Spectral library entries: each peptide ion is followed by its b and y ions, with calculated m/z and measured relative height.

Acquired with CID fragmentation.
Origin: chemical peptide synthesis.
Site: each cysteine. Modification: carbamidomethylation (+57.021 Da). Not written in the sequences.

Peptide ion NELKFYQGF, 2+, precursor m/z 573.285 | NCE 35
{166.086, 60} (y1) / {223.108, 380} (y2)
{244.093, 420} (b2) / {351.166, 120} (y3)
{357.177, 529} (b3) / {462.235, 130} (b7^2)
{485.272, 90} (b4) / {490.745, 220} (b8^2)
{514.230, 90} (y4) / {516.263, 20} (y8^2)
{632.340, 100} (b5) / {661.298, 290} (y5)
{789.393, 639} (y6) / {795.404, 290} (b6)
{902.477, 999} (y7) / {923.462, 749} (b7)
{980.484, 160} (b8)

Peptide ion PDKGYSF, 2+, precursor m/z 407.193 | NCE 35
{166.086, 589} (y1) / {213.087, 80} (b2)
{253.118, 320} (y2) / {301.153, 200} (y5^2)
{324.653, 150} (b6^2) / {341.182, 130} (b3)
{358.666, 70} (y6^2) / {398.203, 999} (b4)
{416.182, 30} (y3) / {561.267, 210} (b5)
{601.298, 180} (y5) / {648.299, 460} (b6)
{716.325, 380} (y6)

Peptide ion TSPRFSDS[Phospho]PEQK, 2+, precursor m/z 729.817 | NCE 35
{275.171, 210} (y2) / {338.674, 30} (b6^2)
{396.188, 10} (b7^2) / {404.214, 50} (y3)
{435.666, 20} (y7^2) / {442.241, 170} (b4)
{479.687, 30} (b8^2) / {501.267, 879} (y4)
{509.200, 10} (y8^2) / {528.213, 20} (b9^2)
{587.250, 300} (y9^2) / {589.309, 190} (b5)
{592.735, 20} (b10^2) / {635.777, 709} (y10^2)
{656.764, 150} (b11^2) / {668.265, 619} (y5)
{676.341, 160} (b6) / {679.293, 130} (y11^2)
{783.292, 20} (y6) / {791.368, 999} (b7)
{870.324, 30} (y7) / {958.367, 50} (b8)
{1017.392, 80} (y8) / {1173.494, 30} (y9)
{1184.462, 120} (b10) / {1270.546, 10} (y10)
{1312.521, 140} (b11)

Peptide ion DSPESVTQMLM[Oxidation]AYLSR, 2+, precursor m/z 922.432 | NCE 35
{262.151, 28} (y2) / {375.235, 250} (y3)
{429.162, 28} (b4) / {538.298, 250} (y4)
{609.336, 278} (y5) / {615.262, 139} (b6)
{708.355, 28} (y12^2) / {716.310, 83} (b7)
{756.371, 278} (y6) / {772.876, 194} (y13^2)
{821.402, 999} (y14^2) / {844.368, 111} (b8)
{864.918, 111} (y15^2) / {869.455, 305} (y7)
{975.409, 166} (b9) / {1000.495, 278} (y8)
{1088.493, 139} (b10) / {1128.554, 194} (y9)
{1229.602, 638} (y10) / {1235.528, 111} (b11)
{1306.565, 166} (b12) / {1328.670, 83} (y11)
{1415.702, 83} (y12) / {1469.629, 250} (b13)
{1582.713, 139} (b14) / {1669.745, 55} (b15)